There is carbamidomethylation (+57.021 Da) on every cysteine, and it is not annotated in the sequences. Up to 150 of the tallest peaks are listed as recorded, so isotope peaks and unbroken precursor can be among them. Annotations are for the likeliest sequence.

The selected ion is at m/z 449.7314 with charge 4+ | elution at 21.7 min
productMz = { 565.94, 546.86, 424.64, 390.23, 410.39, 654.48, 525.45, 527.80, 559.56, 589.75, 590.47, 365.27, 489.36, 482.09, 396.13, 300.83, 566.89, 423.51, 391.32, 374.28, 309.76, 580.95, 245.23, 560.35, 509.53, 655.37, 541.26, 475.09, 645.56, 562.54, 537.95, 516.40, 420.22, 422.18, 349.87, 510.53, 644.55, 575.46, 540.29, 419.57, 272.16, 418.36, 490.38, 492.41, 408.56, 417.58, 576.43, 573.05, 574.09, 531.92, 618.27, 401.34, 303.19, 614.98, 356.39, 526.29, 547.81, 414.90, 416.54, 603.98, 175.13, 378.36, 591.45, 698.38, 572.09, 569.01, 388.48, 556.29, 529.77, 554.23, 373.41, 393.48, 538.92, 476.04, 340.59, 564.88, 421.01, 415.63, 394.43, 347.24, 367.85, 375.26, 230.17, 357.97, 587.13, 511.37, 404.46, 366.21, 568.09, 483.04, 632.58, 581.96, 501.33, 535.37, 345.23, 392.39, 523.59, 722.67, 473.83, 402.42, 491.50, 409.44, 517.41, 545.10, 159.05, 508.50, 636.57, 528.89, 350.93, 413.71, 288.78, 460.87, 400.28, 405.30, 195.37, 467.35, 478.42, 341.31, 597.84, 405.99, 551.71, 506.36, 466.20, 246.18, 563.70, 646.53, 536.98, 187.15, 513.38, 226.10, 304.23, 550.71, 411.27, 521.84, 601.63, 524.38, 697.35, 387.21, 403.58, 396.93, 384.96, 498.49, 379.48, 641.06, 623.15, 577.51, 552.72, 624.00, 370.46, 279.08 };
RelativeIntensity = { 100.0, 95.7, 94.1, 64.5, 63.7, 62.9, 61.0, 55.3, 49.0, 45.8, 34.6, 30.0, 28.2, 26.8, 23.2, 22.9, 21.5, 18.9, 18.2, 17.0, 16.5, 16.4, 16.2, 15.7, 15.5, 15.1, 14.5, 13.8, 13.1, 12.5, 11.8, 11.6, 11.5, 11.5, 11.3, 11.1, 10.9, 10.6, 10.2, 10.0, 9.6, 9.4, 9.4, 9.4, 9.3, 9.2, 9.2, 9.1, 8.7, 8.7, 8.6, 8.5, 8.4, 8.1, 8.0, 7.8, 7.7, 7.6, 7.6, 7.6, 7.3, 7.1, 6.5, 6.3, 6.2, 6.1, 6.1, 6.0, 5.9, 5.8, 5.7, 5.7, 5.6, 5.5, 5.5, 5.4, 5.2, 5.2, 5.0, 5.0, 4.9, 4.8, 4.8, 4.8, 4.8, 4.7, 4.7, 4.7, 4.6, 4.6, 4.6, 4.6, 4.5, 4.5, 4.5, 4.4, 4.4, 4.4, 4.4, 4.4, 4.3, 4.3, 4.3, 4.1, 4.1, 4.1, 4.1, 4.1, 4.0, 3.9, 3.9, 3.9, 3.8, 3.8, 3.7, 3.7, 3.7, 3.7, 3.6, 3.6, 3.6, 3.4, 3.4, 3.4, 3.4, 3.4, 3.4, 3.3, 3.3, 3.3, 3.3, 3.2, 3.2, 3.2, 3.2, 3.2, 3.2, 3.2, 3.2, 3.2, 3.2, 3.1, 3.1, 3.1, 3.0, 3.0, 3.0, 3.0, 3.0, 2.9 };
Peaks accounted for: 175.13 -> y1 | 303.19 -> y2 | 390.23 -> y3 | 489.36 -> y4 | 618.27 -> y5 | 531.92 -> y9^2 | 644.55 -> y11^2 | 527.80 -> y13^3 | 546.86 -> y14^3 | 565.94 -> y15^3 | 424.64 -> b8^2 | 525.45 -> b10^2 | 589.75 -> b11^2 | 654.48 -> b12^2 | 391.32 -> y3 13C | 490.38 -> y4 13C
Best match: TGGHRPQISDEEVSKR (prob. 50%) or TGGHRPQLSDEEVSKR (prob. 50%)
The I/L forms fit the peaks equally well.

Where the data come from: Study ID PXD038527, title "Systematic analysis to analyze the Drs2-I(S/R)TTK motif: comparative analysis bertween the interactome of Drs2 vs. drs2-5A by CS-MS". The sample material stems from Saccharomyces cerevisiae. The sample: material: cells; treatment: DSSO crosslinking 2.5 mM; extract: GFP-Trap pull-down. For digestion, trypsin was used. The instrument in this experiment was LTQ Orbitrap Velos; ions were fragmented by CID. Fragment tolerance: 0.5 m/z.